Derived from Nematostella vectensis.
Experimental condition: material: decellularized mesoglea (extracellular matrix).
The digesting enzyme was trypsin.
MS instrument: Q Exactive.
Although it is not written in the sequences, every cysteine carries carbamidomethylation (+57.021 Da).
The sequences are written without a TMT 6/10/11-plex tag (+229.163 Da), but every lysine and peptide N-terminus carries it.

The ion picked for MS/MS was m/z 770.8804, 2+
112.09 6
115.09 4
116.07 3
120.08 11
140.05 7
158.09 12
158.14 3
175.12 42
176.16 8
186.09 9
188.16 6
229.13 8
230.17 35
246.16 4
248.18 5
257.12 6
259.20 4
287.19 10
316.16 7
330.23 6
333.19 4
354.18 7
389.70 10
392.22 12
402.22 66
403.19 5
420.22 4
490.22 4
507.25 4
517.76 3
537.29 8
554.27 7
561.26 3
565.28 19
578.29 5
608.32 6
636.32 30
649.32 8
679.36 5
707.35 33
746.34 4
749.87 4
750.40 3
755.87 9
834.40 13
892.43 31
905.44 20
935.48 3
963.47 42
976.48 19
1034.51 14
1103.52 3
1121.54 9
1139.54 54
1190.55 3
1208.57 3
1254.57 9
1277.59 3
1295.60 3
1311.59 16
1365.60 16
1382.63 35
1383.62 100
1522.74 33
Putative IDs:
1. GDYAAANAASSSAR (confidence 99%)
Modified residues: only the fixed ones
Molecular formula: C60[13C]4H102N19[15N]O24
Theoretical neutral mass: 1539.7480 Da
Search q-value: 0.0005
Protein: Proline-rich transmembrane protein 1 (NEMVEDRAFT_v1g240761, A7RUC7)
Organism: Nematostella vectensis
Residues the ladder does not order: A6-N7
Ions assigned:
immonium R-NH3 112.09
y1-NH3 158.09
y1 175.12
internal AN 186.09
y2-NH3 229.13
cleaved tag 230.17
y2 246.16
internal AAN 257.12
a1 259.20
b1 287.19
y3-NH3 316.16
y3 333.19
b2 402.22
y4-NH3 403.19
y4 420.22
y5-NH3 490.22
y5 507.25
a3 537.29
y6-NH3 561.26
b3 565.28
y6 578.29
a4 608.32
b4 636.32
y7 649.32
a5 679.36
b5 707.35
y8-NH3 746.34
y9 834.40
b7 892.43
y10 905.44
a8 935.48
b8 963.47
y11 976.48
b9 1034.51
b10-H2O 1103.52
b10 1121.54
y12 1139.54
b11-H2O 1190.55
b11 1208.57
y13 1254.57
b12-H2O 1277.59
b12 1295.60